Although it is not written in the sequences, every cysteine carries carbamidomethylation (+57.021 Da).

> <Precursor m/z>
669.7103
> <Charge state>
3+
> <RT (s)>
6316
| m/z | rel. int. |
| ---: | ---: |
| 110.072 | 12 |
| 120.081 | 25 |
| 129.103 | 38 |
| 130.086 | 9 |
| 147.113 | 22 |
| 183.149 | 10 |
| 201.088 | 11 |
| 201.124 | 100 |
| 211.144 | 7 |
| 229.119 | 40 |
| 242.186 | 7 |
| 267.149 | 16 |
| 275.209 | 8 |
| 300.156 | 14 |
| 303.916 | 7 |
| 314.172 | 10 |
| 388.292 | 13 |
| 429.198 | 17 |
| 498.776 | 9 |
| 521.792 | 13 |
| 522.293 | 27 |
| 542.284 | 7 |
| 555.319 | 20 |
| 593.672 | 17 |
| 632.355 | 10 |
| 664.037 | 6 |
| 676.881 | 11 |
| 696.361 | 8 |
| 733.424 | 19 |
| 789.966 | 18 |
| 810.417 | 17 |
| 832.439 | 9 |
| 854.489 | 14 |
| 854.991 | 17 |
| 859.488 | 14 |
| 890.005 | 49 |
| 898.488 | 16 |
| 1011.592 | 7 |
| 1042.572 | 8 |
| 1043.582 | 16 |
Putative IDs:
  DIAEIIKDIHNLEDIKK (prob. 0.99)
Formula: C89H151N23O29
Matched intensity: 77%
Backbone bonds with an ion: 11 of 16
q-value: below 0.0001
From protein: Laminin subunit gamma-1 (Lamc1, P02468)
Measured neutral mass: 2006.109 Da
Fragment assignments:
  201.124 a2
  890.005 y15²⁺
  229.119 b2
  129.103 y1-H2O
  147.113 y1
  555.319 y9²⁺
  733.424 y12²⁺
  789.966 y13²⁺
  810.417 b14²⁺
  429.198 b4
  854.991 y14²⁺ 13C
  593.672 y15³⁺
  898.488 b8
  859.488 y7
  300.156 b3
  854.489 y14²⁺
  388.292 y3
  110.072 imm. H
  201.088 internal AE
  676.881 y11²⁺
  314.172 internal IAE
  130.086 y1-NH3
  498.776 y8²⁺
  275.209 y2
  542.284 b5
  242.186 internal IK
  664.037 p-NH3³⁺

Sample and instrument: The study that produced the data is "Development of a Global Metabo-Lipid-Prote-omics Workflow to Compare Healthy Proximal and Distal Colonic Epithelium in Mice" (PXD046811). Sample origin: Mus musculus. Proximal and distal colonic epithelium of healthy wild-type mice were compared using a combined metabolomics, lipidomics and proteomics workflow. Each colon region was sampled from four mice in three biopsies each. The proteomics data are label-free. The digestion used trypsin. Instrument: Q Exactive HF-X, HCD.